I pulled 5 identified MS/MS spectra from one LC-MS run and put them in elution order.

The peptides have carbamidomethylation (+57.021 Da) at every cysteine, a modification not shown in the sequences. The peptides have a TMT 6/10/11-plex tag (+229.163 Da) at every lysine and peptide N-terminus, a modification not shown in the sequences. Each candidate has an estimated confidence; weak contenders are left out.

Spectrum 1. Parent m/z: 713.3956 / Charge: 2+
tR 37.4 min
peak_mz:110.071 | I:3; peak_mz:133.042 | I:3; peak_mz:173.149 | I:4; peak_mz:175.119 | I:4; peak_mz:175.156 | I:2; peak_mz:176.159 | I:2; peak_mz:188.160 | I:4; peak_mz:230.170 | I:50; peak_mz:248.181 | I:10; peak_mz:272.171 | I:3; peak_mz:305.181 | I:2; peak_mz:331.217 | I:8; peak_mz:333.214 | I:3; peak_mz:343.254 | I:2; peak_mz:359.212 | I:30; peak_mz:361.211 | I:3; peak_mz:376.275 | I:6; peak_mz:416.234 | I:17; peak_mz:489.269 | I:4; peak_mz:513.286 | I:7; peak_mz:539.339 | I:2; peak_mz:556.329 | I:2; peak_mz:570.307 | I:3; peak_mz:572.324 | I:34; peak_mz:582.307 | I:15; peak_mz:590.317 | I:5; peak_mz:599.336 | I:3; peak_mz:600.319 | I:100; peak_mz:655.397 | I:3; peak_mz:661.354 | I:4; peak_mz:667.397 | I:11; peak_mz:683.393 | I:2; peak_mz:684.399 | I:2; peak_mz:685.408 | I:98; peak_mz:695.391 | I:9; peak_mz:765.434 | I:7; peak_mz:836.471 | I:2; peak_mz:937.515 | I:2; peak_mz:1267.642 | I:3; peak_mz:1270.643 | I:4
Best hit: MQTAPEYK [90%]
Identified fragments:
peak_mz:110.071 | I:3 | ion:?; peak_mz:133.042 | I:3 | ion:?; peak_mz:173.149 | I:4 | ion:?; peak_mz:175.119 | I:4 | ion:?; peak_mz:175.156 | I:2 | ion:?; peak_mz:176.159 | I:2 | ion:?; peak_mz:188.160 | I:4 | ion:?; peak_mz:230.170 | I:50 | ion:intact tag; peak_mz:248.181 | I:10 | ion:?; peak_mz:272.171 | I:3 | ion:?; peak_mz:305.181 | I:2 | ion:?; peak_mz:331.217 | I:8 | ion:?; peak_mz:333.214 | I:3 | ion:a1; peak_mz:343.254 | I:2 | ion:?; peak_mz:359.212 | I:30 | ion:?; peak_mz:361.211 | I:3 | ion:b1; peak_mz:376.275 | I:6 | ion:y1; peak_mz:416.234 | I:17 | ion:?; peak_mz:489.269 | I:4 | ion:b2; peak_mz:513.286 | I:7 | ion:?; peak_mz:539.339 | I:2 | ion:y2; peak_mz:556.329 | I:2 | ion:?; peak_mz:570.307 | I:3 | ion:?; peak_mz:572.324 | I:34 | ion:?; peak_mz:582.307 | I:15 | ion:?; peak_mz:590.317 | I:5 | ion:b3; peak_mz:599.336 | I:3 | ion:?; peak_mz:600.319 | I:100 | ion:?; peak_mz:655.397 | I:3 | ion:?; peak_mz:661.354 | I:4 | ion:b4; peak_mz:667.397 | I:11 | ion:?; peak_mz:683.393 | I:2 | ion:?; peak_mz:684.399 | I:2 | ion:?; peak_mz:685.408 | I:98 | ion:?; peak_mz:695.391 | I:9 | ion:?; peak_mz:765.434 | I:7 | ion:y4; peak_mz:836.471 | I:2 | ion:y5; peak_mz:937.515 | I:2 | ion:y6; peak_mz:1267.642 | I:3 | ion:?; peak_mz:1270.643 | I:4 | ion:?

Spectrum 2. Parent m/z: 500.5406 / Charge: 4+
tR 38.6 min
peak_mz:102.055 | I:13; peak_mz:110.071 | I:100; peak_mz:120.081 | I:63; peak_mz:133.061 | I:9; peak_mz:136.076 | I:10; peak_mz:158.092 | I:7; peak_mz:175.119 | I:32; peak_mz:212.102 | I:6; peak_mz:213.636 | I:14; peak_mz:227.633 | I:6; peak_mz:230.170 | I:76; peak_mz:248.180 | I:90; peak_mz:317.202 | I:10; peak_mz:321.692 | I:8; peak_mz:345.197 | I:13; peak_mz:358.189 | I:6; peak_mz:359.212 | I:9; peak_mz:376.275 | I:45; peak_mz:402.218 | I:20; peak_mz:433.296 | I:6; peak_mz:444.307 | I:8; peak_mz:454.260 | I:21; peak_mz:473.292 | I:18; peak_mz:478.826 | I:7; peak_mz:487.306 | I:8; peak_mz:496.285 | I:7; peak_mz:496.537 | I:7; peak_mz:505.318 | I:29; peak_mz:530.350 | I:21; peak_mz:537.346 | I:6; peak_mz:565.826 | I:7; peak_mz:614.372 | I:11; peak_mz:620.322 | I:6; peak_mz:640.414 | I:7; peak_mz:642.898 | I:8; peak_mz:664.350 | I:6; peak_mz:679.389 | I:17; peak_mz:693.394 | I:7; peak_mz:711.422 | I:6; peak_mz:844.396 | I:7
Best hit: SHFNPNWKPGK [99%]
Identified fragments:
peak_mz:102.055 | I:13 | ion:?; peak_mz:110.071 | I:100 | ion:Imm-H; peak_mz:120.081 | I:63 | ion:Imm-F; peak_mz:133.061 | I:9 | ion:?; peak_mz:136.076 | I:10 | ion:?; peak_mz:158.092 | I:7 | ion:?; peak_mz:175.119 | I:32 | ion:?; peak_mz:212.102 | I:6 | ion:internal NP; peak_mz:213.636 | I:14 | ion:?; peak_mz:227.633 | I:6 | ion:b2++; peak_mz:230.170 | I:76 | ion:intact tag; peak_mz:248.180 | I:90 | ion:?; peak_mz:317.202 | I:10 | ion:b1; peak_mz:321.692 | I:8 | ion:?; peak_mz:345.197 | I:13 | ion:?; peak_mz:358.189 | I:6 | ion:b4++; peak_mz:359.212 | I:9 | ion:?; peak_mz:376.275 | I:45 | ion:y1; peak_mz:402.218 | I:20 | ion:?; peak_mz:433.296 | I:6 | ion:y2; peak_mz:444.307 | I:8 | ion:y4++; peak_mz:454.260 | I:21 | ion:b2; peak_mz:473.292 | I:18 | ion:?; peak_mz:478.826 | I:7 | ion:?; peak_mz:487.306 | I:8 | ion:?; peak_mz:496.285 | I:7 | ion:precursor-NH3++++; peak_mz:496.537 | I:7 | ion:precursor-NH3++++ iso1; peak_mz:505.318 | I:29 | ion:?; peak_mz:530.350 | I:21 | ion:y3; peak_mz:537.346 | I:6 | ion:y5++; peak_mz:565.826 | I:7 | ion:?; peak_mz:614.372 | I:11 | ion:?; peak_mz:620.322 | I:6 | ion:?; peak_mz:640.414 | I:7 | ion:?; peak_mz:642.898 | I:8 | ion:y7++; peak_mz:664.350 | I:6 | ion:?; peak_mz:679.389 | I:17 | ion:?; peak_mz:693.394 | I:7 | ion:?; peak_mz:711.422 | I:6 | ion:?; peak_mz:844.396 | I:7 | ion:?

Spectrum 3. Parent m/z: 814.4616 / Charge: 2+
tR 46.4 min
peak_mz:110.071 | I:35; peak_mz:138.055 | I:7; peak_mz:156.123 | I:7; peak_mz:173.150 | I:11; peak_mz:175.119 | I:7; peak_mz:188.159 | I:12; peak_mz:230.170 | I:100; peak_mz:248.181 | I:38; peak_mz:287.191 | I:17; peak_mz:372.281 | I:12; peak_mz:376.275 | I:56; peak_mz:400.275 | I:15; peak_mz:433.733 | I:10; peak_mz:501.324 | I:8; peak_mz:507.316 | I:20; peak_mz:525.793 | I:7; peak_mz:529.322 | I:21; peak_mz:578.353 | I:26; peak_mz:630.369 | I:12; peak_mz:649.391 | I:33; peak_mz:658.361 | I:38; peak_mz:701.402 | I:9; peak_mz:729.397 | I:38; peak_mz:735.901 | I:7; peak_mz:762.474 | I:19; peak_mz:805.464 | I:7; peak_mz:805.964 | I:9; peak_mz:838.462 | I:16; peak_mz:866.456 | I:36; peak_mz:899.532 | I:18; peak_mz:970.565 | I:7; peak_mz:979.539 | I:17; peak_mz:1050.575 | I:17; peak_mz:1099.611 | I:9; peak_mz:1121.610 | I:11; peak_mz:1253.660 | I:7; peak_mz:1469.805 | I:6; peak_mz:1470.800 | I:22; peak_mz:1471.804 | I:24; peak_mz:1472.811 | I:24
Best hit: GLEEAHLAAMK [99%]
Identified fragments:
peak_mz:110.071 | I:35 | ion:Imm-H; peak_mz:138.055 | I:7 | ion:?; peak_mz:156.123 | I:7 | ion:?; peak_mz:173.150 | I:11 | ion:?; peak_mz:175.119 | I:7 | ion:?; peak_mz:188.159 | I:12 | ion:?; peak_mz:230.170 | I:100 | ion:intact tag; peak_mz:248.181 | I:38 | ion:?; peak_mz:287.191 | I:17 | ion:b1; peak_mz:372.281 | I:12 | ion:a2; peak_mz:376.275 | I:56 | ion:y1; peak_mz:400.275 | I:15 | ion:b2; peak_mz:433.733 | I:10 | ion:b6++; peak_mz:501.324 | I:8 | ion:a3; peak_mz:507.316 | I:20 | ion:y2; peak_mz:525.793 | I:7 | ion:b8++; peak_mz:529.322 | I:21 | ion:b3; peak_mz:578.353 | I:26 | ion:y3; peak_mz:630.369 | I:12 | ion:a4; peak_mz:649.391 | I:33 | ion:y4; peak_mz:658.361 | I:38 | ion:b4; peak_mz:701.402 | I:9 | ion:a5; peak_mz:729.397 | I:38 | ion:b5; peak_mz:735.901 | I:7 | ion:?; peak_mz:762.474 | I:19 | ion:y5; peak_mz:805.464 | I:7 | ion:precursor-H2O++; peak_mz:805.964 | I:9 | ion:precursor-H2O++ iso1; peak_mz:838.462 | I:16 | ion:a6; peak_mz:866.456 | I:36 | ion:b6; peak_mz:899.532 | I:18 | ion:y6; peak_mz:970.565 | I:7 | ion:y7; peak_mz:979.539 | I:17 | ion:b7; peak_mz:1050.575 | I:17 | ion:b8; peak_mz:1099.611 | I:9 | ion:y8; peak_mz:1121.610 | I:11 | ion:b9; peak_mz:1253.660 | I:7 | ion:?; peak_mz:1469.805 | I:6 | ion:?; peak_mz:1470.800 | I:22 | ion:?; peak_mz:1471.804 | I:24 | ion:?; peak_mz:1472.811 | I:24 | ion:?

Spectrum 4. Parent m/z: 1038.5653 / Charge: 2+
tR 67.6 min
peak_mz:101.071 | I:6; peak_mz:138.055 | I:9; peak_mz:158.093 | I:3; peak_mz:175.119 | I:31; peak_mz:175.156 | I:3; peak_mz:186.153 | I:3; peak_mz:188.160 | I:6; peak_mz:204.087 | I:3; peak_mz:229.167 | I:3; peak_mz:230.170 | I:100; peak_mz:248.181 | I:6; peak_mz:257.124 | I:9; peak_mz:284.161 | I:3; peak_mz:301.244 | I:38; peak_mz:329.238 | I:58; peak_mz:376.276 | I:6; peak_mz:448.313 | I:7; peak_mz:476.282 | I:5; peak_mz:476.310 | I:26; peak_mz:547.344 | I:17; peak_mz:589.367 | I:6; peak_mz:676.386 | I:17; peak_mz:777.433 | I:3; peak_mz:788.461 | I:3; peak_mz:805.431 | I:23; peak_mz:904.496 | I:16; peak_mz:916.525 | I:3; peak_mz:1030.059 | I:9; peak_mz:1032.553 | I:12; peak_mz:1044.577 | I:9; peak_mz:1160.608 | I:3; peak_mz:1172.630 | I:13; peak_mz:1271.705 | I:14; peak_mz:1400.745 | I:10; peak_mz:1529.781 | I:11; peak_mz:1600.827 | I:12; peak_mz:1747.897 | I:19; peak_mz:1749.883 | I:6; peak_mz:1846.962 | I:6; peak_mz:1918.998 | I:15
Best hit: VFAEEVQQQAQLSTIR [99%]
Identified fragments:
peak_mz:101.071 | I:6 | ion:Imm-Q; peak_mz:138.055 | I:9 | ion:?; peak_mz:158.093 | I:3 | ion:y1-NH3; peak_mz:175.119 | I:31 | ion:y1; peak_mz:175.156 | I:3 | ion:?; peak_mz:186.153 | I:3 | ion:?; peak_mz:188.160 | I:6 | ion:?; peak_mz:204.087 | I:3 | ion:?; peak_mz:229.167 | I:3 | ion:?; peak_mz:230.170 | I:100 | ion:intact tag; peak_mz:248.181 | I:6 | ion:?; peak_mz:257.124 | I:9 | ion:internal QQ; peak_mz:284.161 | I:3 | ion:?; peak_mz:301.244 | I:38 | ion:a1; peak_mz:329.238 | I:58 | ion:b1; peak_mz:376.276 | I:6 | ion:?; peak_mz:448.313 | I:7 | ion:a2; peak_mz:476.282 | I:5 | ion:y4; peak_mz:476.310 | I:26 | ion:b2; peak_mz:547.344 | I:17 | ion:b3; peak_mz:589.367 | I:6 | ion:y5; peak_mz:676.386 | I:17 | ion:b4; peak_mz:777.433 | I:3 | ion:a5; peak_mz:788.461 | I:3 | ion:y7; peak_mz:805.431 | I:23 | ion:b5; peak_mz:904.496 | I:16 | ion:b6; peak_mz:916.525 | I:3 | ion:y8; peak_mz:1030.059 | I:9 | ion:precursor-NH3++; peak_mz:1032.553 | I:12 | ion:b7; peak_mz:1044.577 | I:9 | ion:y9; peak_mz:1160.608 | I:3 | ion:b8; peak_mz:1172.630 | I:13 | ion:y10; peak_mz:1271.705 | I:14 | ion:y11; peak_mz:1400.745 | I:10 | ion:y12; peak_mz:1529.781 | I:11 | ion:y13; peak_mz:1600.827 | I:12 | ion:?; peak_mz:1747.897 | I:19 | ion:y15; peak_mz:1749.883 | I:6 | ion:?; peak_mz:1846.962 | I:6 | ion:?; peak_mz:1918.998 | I:15 | ion:?

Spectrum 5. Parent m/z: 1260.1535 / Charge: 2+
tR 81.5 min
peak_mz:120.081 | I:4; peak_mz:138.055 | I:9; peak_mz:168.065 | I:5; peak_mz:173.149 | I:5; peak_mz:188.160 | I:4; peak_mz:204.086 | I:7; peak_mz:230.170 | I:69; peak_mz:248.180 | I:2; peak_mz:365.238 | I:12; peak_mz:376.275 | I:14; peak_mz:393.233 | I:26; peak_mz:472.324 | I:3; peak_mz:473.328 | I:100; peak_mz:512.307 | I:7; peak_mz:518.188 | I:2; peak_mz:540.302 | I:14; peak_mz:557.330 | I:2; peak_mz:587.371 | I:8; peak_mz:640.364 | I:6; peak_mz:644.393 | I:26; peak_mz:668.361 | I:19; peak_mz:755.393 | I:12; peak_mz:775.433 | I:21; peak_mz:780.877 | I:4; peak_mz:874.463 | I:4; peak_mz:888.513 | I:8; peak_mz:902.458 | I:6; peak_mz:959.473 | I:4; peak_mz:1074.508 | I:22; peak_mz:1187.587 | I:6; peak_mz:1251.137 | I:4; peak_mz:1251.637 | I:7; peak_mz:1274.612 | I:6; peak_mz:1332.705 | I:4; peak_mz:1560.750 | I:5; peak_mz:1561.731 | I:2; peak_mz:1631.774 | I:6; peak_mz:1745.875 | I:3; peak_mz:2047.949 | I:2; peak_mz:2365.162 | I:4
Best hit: YFQSFGDLSTNAAIMGNPK [99%]
Identified fragments:
peak_mz:120.081 | I:4 | ion:Imm-F; peak_mz:138.055 | I:9 | ion:?; peak_mz:168.065 | I:5 | ion:?; peak_mz:173.149 | I:5 | ion:?; peak_mz:188.160 | I:4 | ion:?; peak_mz:204.086 | I:7 | ion:?; peak_mz:230.170 | I:69 | ion:intact tag; peak_mz:248.180 | I:2 | ion:?; peak_mz:365.238 | I:12 | ion:a1; peak_mz:376.275 | I:14 | ion:y1; peak_mz:393.233 | I:26 | ion:b1; peak_mz:472.324 | I:3 | ion:?; peak_mz:473.328 | I:100 | ion:y2; peak_mz:512.307 | I:7 | ion:a2; peak_mz:518.188 | I:2 | ion:?; peak_mz:540.302 | I:14 | ion:b2; peak_mz:557.330 | I:2 | ion:?; peak_mz:587.371 | I:8 | ion:y3; peak_mz:640.364 | I:6 | ion:a3; peak_mz:644.393 | I:26 | ion:y4; peak_mz:668.361 | I:19 | ion:b3; peak_mz:755.393 | I:12 | ion:b4; peak_mz:775.433 | I:21 | ion:y5; peak_mz:780.877 | I:4 | ion:?; peak_mz:874.463 | I:4 | ion:a5; peak_mz:888.513 | I:8 | ion:y6; peak_mz:902.458 | I:6 | ion:b5; peak_mz:959.473 | I:4 | ion:b6; peak_mz:1074.508 | I:22 | ion:b7; peak_mz:1187.587 | I:6 | ion:b8; peak_mz:1251.137 | I:4 | ion:precursor-H2O++; peak_mz:1251.637 | I:7 | ion:precursor-NH3++; peak_mz:1274.612 | I:6 | ion:b9; peak_mz:1332.705 | I:4 | ion:y11; peak_mz:1560.750 | I:5 | ion:b12; peak_mz:1561.731 | I:2 | ion:?; peak_mz:1631.774 | I:6 | ion:b13; peak_mz:1745.875 | I:3 | ion:?; peak_mz:2047.949 | I:2 | ion:?; peak_mz:2365.162 | I:4 | ion:?

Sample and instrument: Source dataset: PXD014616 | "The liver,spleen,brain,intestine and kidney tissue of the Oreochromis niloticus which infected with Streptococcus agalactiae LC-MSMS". Sample from Oreochromis niloticus niloticus. The sample: fraction: 10. Digestion: trypsin. MS/MS on Q Exactive, fragmentation by HCD.